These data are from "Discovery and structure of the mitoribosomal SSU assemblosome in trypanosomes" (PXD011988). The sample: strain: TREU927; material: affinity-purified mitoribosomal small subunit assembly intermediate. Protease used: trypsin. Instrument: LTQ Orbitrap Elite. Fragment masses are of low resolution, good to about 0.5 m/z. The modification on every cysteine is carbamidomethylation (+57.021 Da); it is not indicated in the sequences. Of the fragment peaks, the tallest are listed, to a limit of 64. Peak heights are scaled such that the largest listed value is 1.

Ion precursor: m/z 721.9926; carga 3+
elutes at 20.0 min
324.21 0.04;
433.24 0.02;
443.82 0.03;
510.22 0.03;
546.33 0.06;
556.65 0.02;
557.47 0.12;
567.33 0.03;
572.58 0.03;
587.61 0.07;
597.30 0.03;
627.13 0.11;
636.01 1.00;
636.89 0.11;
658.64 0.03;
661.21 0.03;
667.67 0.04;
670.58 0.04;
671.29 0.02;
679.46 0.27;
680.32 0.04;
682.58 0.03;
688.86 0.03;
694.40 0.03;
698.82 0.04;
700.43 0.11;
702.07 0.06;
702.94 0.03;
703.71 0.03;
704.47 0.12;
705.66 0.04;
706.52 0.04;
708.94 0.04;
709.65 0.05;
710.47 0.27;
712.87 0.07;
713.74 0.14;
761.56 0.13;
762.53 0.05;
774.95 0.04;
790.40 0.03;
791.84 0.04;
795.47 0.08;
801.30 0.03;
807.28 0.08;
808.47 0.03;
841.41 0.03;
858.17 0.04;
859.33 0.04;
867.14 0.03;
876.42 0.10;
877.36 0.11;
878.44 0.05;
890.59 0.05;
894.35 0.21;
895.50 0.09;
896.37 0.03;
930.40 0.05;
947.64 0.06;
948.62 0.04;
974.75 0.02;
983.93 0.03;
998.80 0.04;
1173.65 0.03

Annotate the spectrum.
y5 = 546.33 | y7 +SA = 704.47 | y8 +G = 761.56 | y9 +E = 890.59 | y10 +G = 947.64 | y12 +PE = 1173.65 | y13++ +P = 636.01 | y14++ +S = 679.46 | y16++ +MT = 795.47 | b7 = 807.28 | b8 +S = 894.35 | y13-H2O++ = 627.13 | b8-H2O = 876.42 | b8-NH3 = 877.36 | y7 isotope = 705.66 | y8 isotope = 762.53 | b7 isotope = 808.47 | b8-NH3 isotope = 878.44 | b8 isotope = 895.50 | y10 isotope = 948.62

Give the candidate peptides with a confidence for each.
TAQCNMTSPPEGEGSAIQSAK - almost certain